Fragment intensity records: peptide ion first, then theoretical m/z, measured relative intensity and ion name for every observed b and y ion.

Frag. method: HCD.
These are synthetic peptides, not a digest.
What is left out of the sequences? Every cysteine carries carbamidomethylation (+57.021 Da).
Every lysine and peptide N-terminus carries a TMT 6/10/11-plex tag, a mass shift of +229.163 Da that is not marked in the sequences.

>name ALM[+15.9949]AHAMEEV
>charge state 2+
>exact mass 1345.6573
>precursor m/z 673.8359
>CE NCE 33
Mass,norm. int. (%),Ion
420.734,100,b6++
385.215,83,b5++
550.775,83,b8++
615.296,69,b9++
486.254,52,b7++
632.364,15,b4+
769.423,14,b5+
840.460,8,b6+
358.158,6,y6++
414.291,6,b2+
561.327,6,b3+
247.129,5,y2+
301.207,4,b1+
507.212,4,y4+
118.086,3,y1+
376.171,3,y3+
715.308,3,y6+
971.500,3,b7+
578.249,2,y5+
786.345,1,y7+
1100.543,1,b8+
//

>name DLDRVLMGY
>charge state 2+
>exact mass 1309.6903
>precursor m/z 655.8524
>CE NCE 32
Mass,norm. int. (%),Ion
738.397,100,y6+
573.308,88,b3+
966.508,85,y8+
536.805,64,b7++
365.208,48,b4++
565.315,48,b8++
345.197,40,b1+
471.285,40,b6++
239.103,38,y2+
182.081,21,y1+
370.143,19,y3+
414.742,14,b5++
458.281,14,b2+
853.424,14,y7+
941.562,12,b6+
1072.602,9,b7+
729.409,7,b4+
483.227,6,y4+
582.296,3,y5+
//

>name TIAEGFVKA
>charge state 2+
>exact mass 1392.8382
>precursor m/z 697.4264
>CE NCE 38
Mass,norm. int. (%),Ion
331.218,100,b1+
447.313,68,y2+
444.302,61,b2+
750.471,58,y5+
644.382,54,b4+
848.472,47,b6+
950.551,47,y7+
515.339,45,b3+
652.903,40,b8++
546.381,34,y3+
879.514,33,y6+
947.540,32,b7+
701.403,31,b5+
1063.635,29,y8+
693.450,17,y4+
//

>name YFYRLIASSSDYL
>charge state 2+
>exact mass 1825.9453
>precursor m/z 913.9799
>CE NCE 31
Mass,norm. int. (%),Ion
766.901,100,b11++
848.433,19,b12++
295.165,5,y2+
1532.795,5,b11+
393.234,4,b1+
543.321,4,b6++
665.871,3,b9++
709.388,3,b10++
1434.726,3,y12+
540.302,2,b2+
578.839,2,b7++
622.355,2,b8++
703.365,2,b3+
1085.635,2,b6+
1156.672,2,b7+
1287.658,2,y11+
132.102,1,y1+
742.325,1,y7+
//

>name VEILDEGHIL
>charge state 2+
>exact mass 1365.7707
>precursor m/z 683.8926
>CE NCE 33
Mass,norm. int. (%),Ion
561.803,100,b8++
985.540,41,b7+
618.345,19,b9++
799.476,17,b5+
928.519,8,b6+
571.365,6,b3+
382.245,4,y3+
458.281,4,b2+
245.186,3,y2+
439.266,3,y4+
568.309,3,y5+
1122.599,3,b8+
329.239,2,b1+
//